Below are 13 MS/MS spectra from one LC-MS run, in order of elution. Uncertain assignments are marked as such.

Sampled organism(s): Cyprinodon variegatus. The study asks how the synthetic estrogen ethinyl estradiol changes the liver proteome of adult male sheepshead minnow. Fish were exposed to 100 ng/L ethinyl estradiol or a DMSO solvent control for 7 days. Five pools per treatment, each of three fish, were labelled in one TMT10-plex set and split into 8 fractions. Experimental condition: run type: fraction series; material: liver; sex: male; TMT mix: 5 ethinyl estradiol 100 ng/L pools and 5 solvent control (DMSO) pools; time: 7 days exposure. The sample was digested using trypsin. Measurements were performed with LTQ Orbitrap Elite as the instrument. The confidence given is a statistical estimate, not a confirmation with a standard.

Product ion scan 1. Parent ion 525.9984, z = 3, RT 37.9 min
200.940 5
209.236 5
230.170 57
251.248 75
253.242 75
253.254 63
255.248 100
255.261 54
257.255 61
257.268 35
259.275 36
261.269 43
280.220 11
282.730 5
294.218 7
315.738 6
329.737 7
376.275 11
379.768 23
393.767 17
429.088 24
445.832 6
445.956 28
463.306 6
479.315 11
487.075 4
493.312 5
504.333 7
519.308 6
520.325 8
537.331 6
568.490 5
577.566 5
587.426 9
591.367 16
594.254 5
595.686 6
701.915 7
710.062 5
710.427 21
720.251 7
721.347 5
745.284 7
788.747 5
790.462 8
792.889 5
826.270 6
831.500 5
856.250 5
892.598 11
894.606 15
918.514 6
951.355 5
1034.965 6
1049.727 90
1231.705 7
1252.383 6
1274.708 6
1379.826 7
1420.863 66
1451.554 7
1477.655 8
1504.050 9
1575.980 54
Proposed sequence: [+229.1629]-K[+229.1629]AQAQSQK[+229.1629] - 70% or anything else - 30%
What each peak is:
intact tag 230.170
b1++ 294.218
b2++ 329.737
y1 376.275
b3++ 393.767
b5++ 493.312
y2 504.333
parent-NH3+++ 520.325
b1 587.426
y3 591.367
y5 790.462
y6 918.514
parent 1575.980

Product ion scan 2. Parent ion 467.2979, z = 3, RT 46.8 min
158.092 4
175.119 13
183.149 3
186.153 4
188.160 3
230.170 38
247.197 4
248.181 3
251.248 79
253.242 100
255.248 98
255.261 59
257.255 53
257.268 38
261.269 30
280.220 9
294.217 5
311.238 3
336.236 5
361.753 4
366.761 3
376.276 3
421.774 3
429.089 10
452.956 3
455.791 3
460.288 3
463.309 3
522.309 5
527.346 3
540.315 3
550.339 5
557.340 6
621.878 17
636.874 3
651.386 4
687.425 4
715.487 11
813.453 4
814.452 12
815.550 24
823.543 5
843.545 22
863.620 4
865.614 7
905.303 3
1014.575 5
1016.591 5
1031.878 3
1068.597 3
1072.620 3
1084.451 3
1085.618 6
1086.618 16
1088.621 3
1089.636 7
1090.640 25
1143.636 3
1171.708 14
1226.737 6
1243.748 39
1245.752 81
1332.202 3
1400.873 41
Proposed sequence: [+229.1629]-K[+229.1629]AGQPLTAR - 90%
Modified residues: a TMT 6/10/11-plex tag on the N-terminus and a TMT 6/10/11-plex tag on K1 | Explained intensity: 14% | Protein match: Peroxiredoxin-6 (A0A3Q2E494) | Location: 122-130
What each peak is:
y1-NH3 158.092
y1 175.119
intact tag 230.170
b1++ 294.217
y4 460.288
b6++ 527.346
y5-NH3 540.315
y5 557.340
b3 715.487
y8 813.453
a4 815.550
b4 843.545

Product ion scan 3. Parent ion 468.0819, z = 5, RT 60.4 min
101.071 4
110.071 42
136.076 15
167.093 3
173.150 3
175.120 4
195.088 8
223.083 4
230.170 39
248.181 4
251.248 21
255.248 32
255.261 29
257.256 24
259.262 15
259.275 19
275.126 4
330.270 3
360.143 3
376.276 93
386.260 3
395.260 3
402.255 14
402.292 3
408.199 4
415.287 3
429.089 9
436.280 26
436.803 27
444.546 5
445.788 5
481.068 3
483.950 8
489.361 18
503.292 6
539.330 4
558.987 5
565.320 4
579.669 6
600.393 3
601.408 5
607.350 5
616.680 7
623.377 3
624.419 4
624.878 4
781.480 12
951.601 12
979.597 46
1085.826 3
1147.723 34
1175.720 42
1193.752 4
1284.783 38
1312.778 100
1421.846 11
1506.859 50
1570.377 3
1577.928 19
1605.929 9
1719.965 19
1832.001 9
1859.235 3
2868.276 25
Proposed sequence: [+229.1629]-ATYGK[+229.1629]PVHHGVNQLK[+229.1629] - 99%
Modified residues: a TMT 6/10/11-plex tag on the N-terminus, a TMT 6/10/11-plex tag on K5 and a TMT 6/10/11-plex tag on K15 | Explained intensity: 64% | Protein match: Ribosomal protein L15 (A0A3Q2CWI5) | Location: 79-93
What each peak is:
imm. Q 101.071
imm. H 110.071
imm. Y 136.076
internal HG-CO 167.093
internal HG 195.088
intact tag 230.170
internal HH 275.126
y1 376.276
b2 402.255
internal HGVN 408.199
internal GK[+229.1629] 415.287
b9+++ 483.950
y2 489.361
b3 565.320
y3-NH3 600.393
b13+++ 616.680
a5 951.601
b5 979.597
a7 1147.723
b7 1175.720
a8 1284.783
b8 1312.778
b10 1506.859
a11 1577.928
b11 1605.929
b12 1719.965

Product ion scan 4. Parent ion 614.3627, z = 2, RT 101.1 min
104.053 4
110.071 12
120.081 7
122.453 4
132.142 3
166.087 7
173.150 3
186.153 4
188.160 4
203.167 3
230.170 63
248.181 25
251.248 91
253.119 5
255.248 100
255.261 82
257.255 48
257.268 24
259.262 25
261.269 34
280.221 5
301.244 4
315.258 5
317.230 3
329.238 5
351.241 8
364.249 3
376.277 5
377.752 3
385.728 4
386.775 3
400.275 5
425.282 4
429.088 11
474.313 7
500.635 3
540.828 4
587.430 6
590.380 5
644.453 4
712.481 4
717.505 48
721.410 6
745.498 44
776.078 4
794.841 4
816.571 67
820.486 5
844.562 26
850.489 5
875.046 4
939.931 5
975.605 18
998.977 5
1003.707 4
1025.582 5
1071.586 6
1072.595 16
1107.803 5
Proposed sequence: [+229.1629]-K[+229.1629]GTVMSF - 60% or anything else - 40%
What each peak is:
imm. M 104.053
imm. F 120.081
y1 166.087
intact tag 230.170
y2 253.119
b1 587.430
b2 644.453
a3 717.505
b3 745.498
a4 816.571
b4 844.562
b5 975.605

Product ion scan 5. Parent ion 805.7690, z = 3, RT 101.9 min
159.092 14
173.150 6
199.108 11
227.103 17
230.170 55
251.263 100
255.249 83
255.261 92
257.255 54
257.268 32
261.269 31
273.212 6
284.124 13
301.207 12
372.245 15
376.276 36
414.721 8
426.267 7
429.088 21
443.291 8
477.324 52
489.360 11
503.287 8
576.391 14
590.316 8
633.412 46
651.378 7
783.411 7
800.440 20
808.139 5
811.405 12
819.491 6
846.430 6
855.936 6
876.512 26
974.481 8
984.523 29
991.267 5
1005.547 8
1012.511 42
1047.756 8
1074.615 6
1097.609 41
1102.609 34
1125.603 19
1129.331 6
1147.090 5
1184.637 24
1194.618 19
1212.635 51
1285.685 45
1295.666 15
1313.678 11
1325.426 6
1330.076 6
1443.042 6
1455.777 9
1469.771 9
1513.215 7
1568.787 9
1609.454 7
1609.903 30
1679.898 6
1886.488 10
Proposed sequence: [+229.1629]-GRPQC[+57.0215]PSLSTPEGWGVTK[+229.1629] - 99%
Modified residues: a TMT 6/10/11-plex tag on the N-terminus, carbamidomethylation on C5 and a TMT 6/10/11-plex tag on K18 | Explained intensity: 49%
What each peak is:
imm. W 159.092
intact tag 230.170
internal PEG 284.124
y1 376.276
b5++ 414.721
b2-NH3 426.267
b2 443.291
y2 477.324
y7++ 503.287
y3 576.391
y4 633.412
b4-NH3 651.378
b5-NH3 811.405
y5 819.491
y6 876.512
a7 984.523
y7 1005.547
b7 1012.511
a8 1097.609
y8 1102.609
b8 1125.603
a9 1184.637
b9-H2O 1194.618
b9 1212.635
a10 1285.685
b10-H2O 1295.666
b10 1313.678

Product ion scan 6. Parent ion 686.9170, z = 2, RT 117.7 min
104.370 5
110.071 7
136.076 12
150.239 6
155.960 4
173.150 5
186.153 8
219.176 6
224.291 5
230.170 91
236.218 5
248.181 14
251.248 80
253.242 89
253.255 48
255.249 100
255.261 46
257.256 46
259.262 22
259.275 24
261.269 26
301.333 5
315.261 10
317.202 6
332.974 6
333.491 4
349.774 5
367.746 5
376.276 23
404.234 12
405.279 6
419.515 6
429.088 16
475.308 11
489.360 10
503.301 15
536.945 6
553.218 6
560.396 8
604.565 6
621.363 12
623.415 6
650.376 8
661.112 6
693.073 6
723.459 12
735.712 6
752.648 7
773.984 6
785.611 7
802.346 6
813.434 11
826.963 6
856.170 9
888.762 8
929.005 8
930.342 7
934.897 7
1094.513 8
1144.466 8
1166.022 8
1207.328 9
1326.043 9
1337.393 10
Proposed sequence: [+229.1629]-SSVFYAIK[+229.1629] - 90%
Modified residues: a TMT 6/10/11-plex tag on the N-terminus and a TMT 6/10/11-plex tag on K8 | Explained intensity: 22% | Protein match: Xanthine dehydrogenase/oxidase (A0A3Q2CXN6) | Location: 1285-1292
What each peak is:
imm. Y 136.076
intact tag 230.170
b1 317.202
y1 376.276
b2 404.234
a3 475.308
y2 489.360
b3 503.301
y3 560.396
b4 650.376
y4 723.459
b5 813.434

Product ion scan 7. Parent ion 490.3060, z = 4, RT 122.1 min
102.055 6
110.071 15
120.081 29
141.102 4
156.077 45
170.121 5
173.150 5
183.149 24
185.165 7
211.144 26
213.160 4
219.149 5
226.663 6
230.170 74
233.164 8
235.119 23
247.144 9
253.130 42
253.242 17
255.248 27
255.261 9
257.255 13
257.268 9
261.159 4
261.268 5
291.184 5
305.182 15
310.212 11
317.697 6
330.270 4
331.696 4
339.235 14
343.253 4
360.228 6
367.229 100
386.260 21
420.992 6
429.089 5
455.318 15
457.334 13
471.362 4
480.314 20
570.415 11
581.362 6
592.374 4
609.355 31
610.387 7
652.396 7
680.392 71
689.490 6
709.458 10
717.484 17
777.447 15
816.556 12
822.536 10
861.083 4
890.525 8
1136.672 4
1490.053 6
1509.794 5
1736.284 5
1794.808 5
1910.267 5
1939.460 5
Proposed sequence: [+229.1629]-HIEAPLVFIVK[+229.1629]PH - 99%
Modified residues: a TMT 6/10/11-plex tag on the N-terminus and a TMT 6/10/11-plex tag on K11 | Explained intensity: 78% | Protein match: Thiol methyltransferase 1A (A0A3Q2DLE0) | Location: 223-235
What each peak is:
imm. E 102.055
imm. H 110.071
imm. F 120.081
y1 156.077
internal PL-CO 183.149
internal LV-CO 185.165
internal PL 211.144
internal LV 213.160
internal VF-CO 219.149
intact tag 230.170
internal FI-CO 233.164
y2-H2O 235.119
internal VF 247.144
y2 253.130
internal FI 261.159
b3++ 305.182
internal PLV 310.212
b4-H2O++ 331.696
a1 339.235
internal LVF 360.228
b1 367.229
internal K[+229.1629]P 455.318
internal VK[+229.1629] 457.334
b2 480.314
internal IVK[+229.1629] 570.415
a3 581.362
y3-H2O 592.374
b3 609.355
y3 610.387
a4 652.396
b4 680.392
y4 709.458
internal FIVK[+229.1629] 717.484
b5 777.447
y5 822.536
b6 890.525
b8 1136.672

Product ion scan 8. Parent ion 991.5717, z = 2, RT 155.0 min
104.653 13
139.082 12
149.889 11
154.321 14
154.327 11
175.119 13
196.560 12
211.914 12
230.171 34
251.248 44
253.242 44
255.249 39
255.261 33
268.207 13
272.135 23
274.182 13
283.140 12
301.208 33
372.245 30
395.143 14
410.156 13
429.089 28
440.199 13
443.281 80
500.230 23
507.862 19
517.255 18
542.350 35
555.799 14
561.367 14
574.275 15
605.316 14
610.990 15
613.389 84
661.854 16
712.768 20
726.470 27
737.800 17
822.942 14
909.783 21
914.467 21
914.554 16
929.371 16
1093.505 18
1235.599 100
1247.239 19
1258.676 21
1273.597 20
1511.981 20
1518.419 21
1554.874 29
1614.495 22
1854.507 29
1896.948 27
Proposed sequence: [+229.1629]-AAAVAILPVTLDTPMNR - 99%
Modified residues: a TMT 6/10/11-plex tag on the N-terminus | Explained intensity: 30%
What each peak is:
y1 175.119
intact tag 230.171
y2-NH3 272.135
b1 301.208
b2 372.245
b3 443.281
y4-NH3 500.230
y4 517.255
b4 542.350
b5 613.389
b6 726.470

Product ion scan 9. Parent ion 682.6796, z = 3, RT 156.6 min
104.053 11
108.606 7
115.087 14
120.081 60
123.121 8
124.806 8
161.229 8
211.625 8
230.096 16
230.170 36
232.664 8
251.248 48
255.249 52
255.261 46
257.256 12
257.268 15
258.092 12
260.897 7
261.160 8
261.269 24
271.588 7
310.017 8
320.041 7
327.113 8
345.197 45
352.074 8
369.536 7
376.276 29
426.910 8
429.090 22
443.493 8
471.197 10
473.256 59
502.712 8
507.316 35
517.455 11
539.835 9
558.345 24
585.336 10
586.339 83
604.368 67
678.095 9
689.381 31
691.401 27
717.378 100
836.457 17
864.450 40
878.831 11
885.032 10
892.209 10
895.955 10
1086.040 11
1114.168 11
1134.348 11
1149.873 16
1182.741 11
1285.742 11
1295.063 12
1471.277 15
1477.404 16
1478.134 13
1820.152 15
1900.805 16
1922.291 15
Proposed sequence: [+229.1629]-N[+0.9840]QLMFPC[+57.0215]SFSPMK[+229.1629] - 99%
Modified residues: a TMT 6/10/11-plex tag on the N-terminus, deamidation on N1, carbamidomethylation on C7 and a TMT 6/10/11-plex tag on K13 | Explained intensity: 52% | Protein match: Nipsnap homolog 3A (C. elegans) (A0A3Q2DSA3) | Location: 238-250
What each peak is:
imm. M 104.053
imm. F 120.081
internal PC[+57.0215]-CO 230.096
intact tag 230.170
internal PC[+57.0215] 258.092
b1 345.197
y1 376.276
b2 473.256
y2 507.316
a3 558.345
b3 586.339
y3 604.368
a4 689.381
y4 691.401
b4 717.378
a5 836.457
b5 864.450

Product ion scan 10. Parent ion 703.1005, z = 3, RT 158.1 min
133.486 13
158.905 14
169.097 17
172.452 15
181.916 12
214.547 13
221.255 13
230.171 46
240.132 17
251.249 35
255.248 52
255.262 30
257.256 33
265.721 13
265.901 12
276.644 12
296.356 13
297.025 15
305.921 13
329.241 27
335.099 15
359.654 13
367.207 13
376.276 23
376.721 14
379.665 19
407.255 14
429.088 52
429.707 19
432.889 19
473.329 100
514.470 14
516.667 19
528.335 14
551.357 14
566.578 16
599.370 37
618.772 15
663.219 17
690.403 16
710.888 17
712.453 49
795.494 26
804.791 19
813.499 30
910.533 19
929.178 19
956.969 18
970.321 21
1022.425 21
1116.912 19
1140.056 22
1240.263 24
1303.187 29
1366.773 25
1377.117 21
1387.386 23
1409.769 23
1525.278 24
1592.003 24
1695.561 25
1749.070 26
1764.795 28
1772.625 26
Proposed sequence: [+229.1629]-VQAALTILNEPAALPK[+229.1629] - 90%
Modified residues: a TMT 6/10/11-plex tag on the N-terminus and a TMT 6/10/11-plex tag on K16 | Explained intensity: 25% | Protein match: Saccharopine dehydrogenase-like oxidoreductase (A0A3Q2GFU3) | Location: 379-394
What each peak is:
intact tag 230.171
internal PAA 240.132
b1 329.241
y1 376.276
y2 473.329
b3 528.335
b4 599.370
b5 712.453
b6-H2O 795.494
b6 813.499

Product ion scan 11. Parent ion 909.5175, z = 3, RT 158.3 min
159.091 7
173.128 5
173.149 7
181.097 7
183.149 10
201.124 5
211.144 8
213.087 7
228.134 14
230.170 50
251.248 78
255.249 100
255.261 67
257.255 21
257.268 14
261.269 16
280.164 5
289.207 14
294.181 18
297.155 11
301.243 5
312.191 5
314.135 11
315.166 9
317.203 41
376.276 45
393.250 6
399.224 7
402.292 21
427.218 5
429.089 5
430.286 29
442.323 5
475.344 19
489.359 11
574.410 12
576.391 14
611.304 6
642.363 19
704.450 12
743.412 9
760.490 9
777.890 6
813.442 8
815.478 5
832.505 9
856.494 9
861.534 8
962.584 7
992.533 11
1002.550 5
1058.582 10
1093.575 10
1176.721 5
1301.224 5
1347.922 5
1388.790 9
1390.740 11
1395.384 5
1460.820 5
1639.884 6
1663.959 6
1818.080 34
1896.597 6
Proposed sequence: VQSLNLSAPLTVLPTVTC[+57.0215]QQSIK[+229.1629] - 99%
Modified residues: carbamidomethylation on C18 and a TMT 6/10/11-plex tag on K23 | Explained intensity: 24% | Protein match: Cystathionine beta-synthase (A0A3Q2D3F5) | Location: 438-460
What each peak is:
b2 228.134
intact tag 230.170
b3-H2O 297.155
b3 315.166
y1 376.276
y2 489.359
y3 576.391
y4 704.450
y11-H2O++ 743.412
b8 813.442
y5-NH3 815.478
y5 832.505
y6 992.533
y7 1093.575
y10 1390.740

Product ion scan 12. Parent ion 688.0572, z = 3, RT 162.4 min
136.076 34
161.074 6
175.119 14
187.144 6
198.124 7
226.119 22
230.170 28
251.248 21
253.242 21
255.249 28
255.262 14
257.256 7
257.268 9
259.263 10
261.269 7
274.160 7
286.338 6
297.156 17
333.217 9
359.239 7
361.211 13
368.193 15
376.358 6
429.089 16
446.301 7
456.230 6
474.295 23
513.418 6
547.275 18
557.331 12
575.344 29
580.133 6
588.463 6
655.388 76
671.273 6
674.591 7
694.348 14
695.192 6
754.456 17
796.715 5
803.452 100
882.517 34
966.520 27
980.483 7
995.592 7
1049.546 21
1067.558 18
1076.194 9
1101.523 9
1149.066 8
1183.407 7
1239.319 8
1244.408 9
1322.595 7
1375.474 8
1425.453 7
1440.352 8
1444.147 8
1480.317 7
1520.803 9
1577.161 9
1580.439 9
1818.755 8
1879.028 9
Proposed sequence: [+229.1629]-MITLDYTIQVPQAALR - 99%
Modified residues: a TMT 6/10/11-plex tag on the N-terminus | Explained intensity: 58% | Protein match: Glycine N-methyltransferase (A0A3Q2CRK8) | Location: 218-233
What each peak is:
imm. Y 136.076
y1 175.119
internal PQ-CO 198.124
internal PQ 226.119
intact tag 230.170
internal PQA 297.156
a1 333.217
y3 359.239
b1 361.211
internal PQAA 368.193
a2 446.301
b2 474.295
b3-H2O 557.331
b3 575.344
y6 655.388
y7 754.456
b5 803.452
y8 882.517
b6 966.520
y9 995.592
b7-H2O 1049.546
b7 1067.558

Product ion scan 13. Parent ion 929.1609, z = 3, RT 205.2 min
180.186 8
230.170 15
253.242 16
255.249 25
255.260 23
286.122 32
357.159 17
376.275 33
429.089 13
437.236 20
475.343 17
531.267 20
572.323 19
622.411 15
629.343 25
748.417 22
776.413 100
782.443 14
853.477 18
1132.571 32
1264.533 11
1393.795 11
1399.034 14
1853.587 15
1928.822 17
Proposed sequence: [+229.1629]-GIGN[+0.9840]GFPMGAVVTTSEIAAC[+57.0215]FVK[+229.1629] - 85% or anything else - 15%
Modified residues: a TMT 6/10/11-plex tag on the N-terminus, deamidation on N4, carbamidomethylation on C20 and a TMT 6/10/11-plex tag on K23 | Explained intensity: 65%
What each peak is:
intact tag 230.170
internal PMG 286.122
internal PMGA 357.159
y1 376.275
y2 475.343
b4 572.323
y3 622.411
b5 629.343
a6 748.417
b6 776.413
y4 782.443
y5 853.477
b10 1132.571